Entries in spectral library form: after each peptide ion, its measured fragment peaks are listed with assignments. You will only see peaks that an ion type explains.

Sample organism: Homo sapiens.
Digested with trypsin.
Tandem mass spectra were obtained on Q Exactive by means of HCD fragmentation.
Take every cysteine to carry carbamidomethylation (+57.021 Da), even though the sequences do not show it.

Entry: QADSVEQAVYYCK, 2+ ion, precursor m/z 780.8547
(129.102,100) = y1-H2O+
(130.086,48) = y1-NH3+
(133.043,19) = imm C(cam)
(136.076,66) = imm Y
(147.113,73) = y1+
(169.097,8) = int. SV-H2O
(172.108,35) = a2+
(182.092,16) = b2-H2O+
(183.077,30) = b2-NH3+
(187.107,10) = int. SV
(200.103,25) = b2+
(240.099,9) = int. EQ-H2O
(258.109,7) = int. EQ
(297.119,18) = b3-H2O+
(298.103,18) = b3-NH3+
(299.172,8) = int. QAV
(307.143,94) = y2+
(311.136,9) = int. EQA-H2O
(315.131,8) = b3+
(324.101,8) = int. YC
(329.144,8) = int. EQA
(384.150,16) = b4-H2O+
(385.135,27) = b4-NH3+
(470.207,45) = y3+
(483.219,8) = b5-H2O+
(484.205,7) = b5-NH3+
(633.269,67) = y4+
(732.340,23) = y5+
(803.376,21) = y6+
(811.363,18) = b8-H2O+
(910.424,10) = b9-H2O+
(1060.479,20) = y8+
Confidence in the match: 99%

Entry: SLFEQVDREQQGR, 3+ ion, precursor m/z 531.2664
(112.087,6) = imm R-NH3
(120.081,59) = imm F
(158.092,8) = y1-NH3+
(173.128,100) = a2+
(175.119,42) = y1+
(183.113,31) = b2-H2O+
(201.123,33) = b2+
(232.140,15) = y2+
(343.163,6) = int. QVD
(387.203,16) = y6++
(494.254,7) = y8++
(549.769,7) = y9-NH3++
(558.280,17) = y9++
(622.803,16) = y10++
(696.336,48) = y11++
Confidence in the match: 99%